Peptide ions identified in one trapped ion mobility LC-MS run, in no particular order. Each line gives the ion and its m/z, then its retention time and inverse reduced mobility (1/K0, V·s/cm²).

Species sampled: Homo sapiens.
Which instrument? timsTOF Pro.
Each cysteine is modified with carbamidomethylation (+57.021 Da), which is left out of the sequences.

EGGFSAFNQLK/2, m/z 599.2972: 53.5 min, 1/K0 0.905
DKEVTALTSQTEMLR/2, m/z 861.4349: 50.8 min, 1/K0 1.084
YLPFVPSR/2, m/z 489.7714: 57.2 min, 1/K0 0.844
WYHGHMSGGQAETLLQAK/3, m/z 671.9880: 42.0 min, 1/K0 0.935
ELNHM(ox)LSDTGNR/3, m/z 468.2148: 20.1 min, 1/K0 0.763
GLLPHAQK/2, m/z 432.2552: 20.6 min, 1/K0 0.795
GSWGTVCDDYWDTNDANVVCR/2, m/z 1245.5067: 69.2 min, 1/K0 1.281
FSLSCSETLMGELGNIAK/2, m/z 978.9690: 89.9 min, 1/K0 1.163
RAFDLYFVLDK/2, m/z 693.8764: 74.6 min, 1/K0 1.001
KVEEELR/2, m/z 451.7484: 10.7 min, 1/K0 0.809
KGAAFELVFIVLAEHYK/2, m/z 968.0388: 92.9 min, 1/K0 1.249
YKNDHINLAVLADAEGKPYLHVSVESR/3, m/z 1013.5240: 62.2 min, 1/K0 1.102
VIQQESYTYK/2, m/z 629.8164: 29.5 min, 1/K0 0.945
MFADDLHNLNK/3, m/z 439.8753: 44.0 min, 1/K0 0.758
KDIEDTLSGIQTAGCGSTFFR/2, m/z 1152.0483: 72.4 min, 1/K0 1.251
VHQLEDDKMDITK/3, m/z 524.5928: 29.4 min, 1/K0 0.822
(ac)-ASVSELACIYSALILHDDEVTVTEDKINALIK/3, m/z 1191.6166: 110.3 min, 1/K0 1.249
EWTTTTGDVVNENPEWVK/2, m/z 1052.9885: 63.4 min, 1/K0 1.192
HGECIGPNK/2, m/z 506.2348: 0.8 min, 1/K0 0.816
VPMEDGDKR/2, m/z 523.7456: 11.8 min, 1/K0 0.855
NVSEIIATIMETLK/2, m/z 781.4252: 110.7 min, 1/K0 1.045
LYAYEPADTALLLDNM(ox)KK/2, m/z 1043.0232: 64.7 min, 1/K0 1.279
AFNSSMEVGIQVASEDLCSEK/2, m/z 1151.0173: 74.4 min, 1/K0 1.242
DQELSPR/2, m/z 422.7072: 18.7 min, 1/K0 0.802
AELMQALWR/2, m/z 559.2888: 66.9 min, 1/K0 0.869
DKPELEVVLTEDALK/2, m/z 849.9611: 72.3 min, 1/K0 1.096
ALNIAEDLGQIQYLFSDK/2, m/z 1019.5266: 102.8 min, 1/K0 1.192
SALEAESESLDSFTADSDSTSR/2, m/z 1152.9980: 61.5 min, 1/K0 1.242